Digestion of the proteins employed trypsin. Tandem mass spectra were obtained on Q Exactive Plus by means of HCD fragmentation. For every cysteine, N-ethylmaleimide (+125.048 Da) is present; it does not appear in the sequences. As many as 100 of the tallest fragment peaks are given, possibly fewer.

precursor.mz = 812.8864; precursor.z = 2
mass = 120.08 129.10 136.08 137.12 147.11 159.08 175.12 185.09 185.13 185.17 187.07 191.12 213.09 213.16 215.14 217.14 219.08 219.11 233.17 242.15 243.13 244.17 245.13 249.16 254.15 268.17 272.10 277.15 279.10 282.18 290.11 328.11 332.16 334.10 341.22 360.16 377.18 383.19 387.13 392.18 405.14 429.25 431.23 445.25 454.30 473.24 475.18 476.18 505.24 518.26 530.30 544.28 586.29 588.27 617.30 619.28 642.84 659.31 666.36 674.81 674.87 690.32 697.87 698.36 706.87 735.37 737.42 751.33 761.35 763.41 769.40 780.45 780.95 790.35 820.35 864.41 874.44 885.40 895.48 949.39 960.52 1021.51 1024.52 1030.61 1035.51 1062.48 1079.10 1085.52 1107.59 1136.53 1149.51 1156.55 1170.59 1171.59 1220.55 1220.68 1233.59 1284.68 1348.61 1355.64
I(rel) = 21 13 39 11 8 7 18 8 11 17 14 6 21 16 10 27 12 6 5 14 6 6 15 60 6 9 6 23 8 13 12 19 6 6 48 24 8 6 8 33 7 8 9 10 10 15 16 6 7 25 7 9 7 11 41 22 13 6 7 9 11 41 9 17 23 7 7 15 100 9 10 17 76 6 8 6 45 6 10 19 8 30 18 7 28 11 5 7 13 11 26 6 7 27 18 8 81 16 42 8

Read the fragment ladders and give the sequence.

The precursor appears at m/z 812.8864 with charge 2+; its neutral mass is 1623.758 Da.

The y ladder begins at 19.018 (water plus a proton) and is read from the C-terminus:
y1 175.12: +156.10 = R
y3 377.18: +202.06 = a gap that could be A + M, or D + S
y4 505.24: +128.06 = Q
y5 619.28: +114.04 = N
y6 690.32: +71.04 = A
y7 761.35: +71.03 = A
y8 874.44: +113.09 = L/I
y9 1021.51: +147.07 = F
y10 1136.53: +115.02 = D
y11 1233.59: +97.06 = P
y12 1348.61: +115.02 = D
Step from the last y ion to MH+: 276.16 = a gap that could be L/I + Y

Reading the b ions from the N-terminus, with a proton (1.007) as the start:
b2 277.15: +276.14 = a gap that could be L/I + Y
b3 392.18: +115.03 = D
b ion 751.33: +359.15 = a gap, left open
b ion 864.41: +113.08 = L/I

These singly charged ions give only part of the sequence: <276.14>DPDFLAANQ<202.06>R. Leu and Ile weigh the same, so both are written L.

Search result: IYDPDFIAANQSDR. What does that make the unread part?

276.14 = IY (calculated 276.147)
202.06 = SD (calculated 202.059)
Peptide mass: 1623.753 Da (calculated).

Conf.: confident, 99%
Labelled peaks: 761.35 -> y7, 1233.59 -> y11, 249.16 -> a2, 874.44 -> y8, 1348.61 -> y12, 617.30 -> y11++, 690.32 -> y6, 136.08 -> imm Y, 392.18 -> b3, 1021.51 -> y9, 360.16 -> internal PDF, 277.15 -> b2, 619.28 -> y5, 213.09 -> internal DP, 120.08 -> imm F, 328.11 -> internal DPD, 175.12 -> y1, 475.18 -> internal DPDF, 473.24 -> internal PDFI, 751.33 -> b6, 185.13 -> internal IA, 1136.53 -> y10, 544.28 -> internal PDFIA, 674.81 -> y12++, 279.10 -> internal YD, 377.18 -> y3, 185.09 -> internal DP-CO, 505.24 -> y4, 864.41 -> b7